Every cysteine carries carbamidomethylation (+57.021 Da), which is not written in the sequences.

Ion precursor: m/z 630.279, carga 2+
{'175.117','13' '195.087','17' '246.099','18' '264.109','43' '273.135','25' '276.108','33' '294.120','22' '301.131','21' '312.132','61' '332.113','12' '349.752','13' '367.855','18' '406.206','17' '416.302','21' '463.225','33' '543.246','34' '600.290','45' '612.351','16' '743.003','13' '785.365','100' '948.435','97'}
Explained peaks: y1 (175.12), y4 (406.21), y5 (463.23), y6 (600.29), y8 (785.37), y9 (948.44), y10++ (543.25), b3 (312.13), b3-H2O (294.12), internal HG (195.09), internal HY-CO (273.14), internal HY (301.13)
Sequence: SSHYGQHGSGSR
Estimated confidence: secure, 99%
PTMs: none | Chemical formula: C50H74N20O19 | Monoisotopic mass: 1258.5439 Da | Intensity explained: 72% | Protein: Hornerin (HRNR, Q86YZ3) | Observed mass: 1258.543 Da

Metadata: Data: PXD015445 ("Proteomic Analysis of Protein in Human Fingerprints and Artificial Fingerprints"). The sample was taken from Homo sapiens. The study develops artificial fingerprints made of a commercial sebaceous/eccrine mixture, extracted DNA and epidermal skin material from volunteers. It compares their protein content with human latent fingerprints deposited on glass and chrome metal surfaces using LC-MS/MS proteomics. The proteins underwent trypsin digestion. Fragmentation: HCD; instrument: Q Exactive.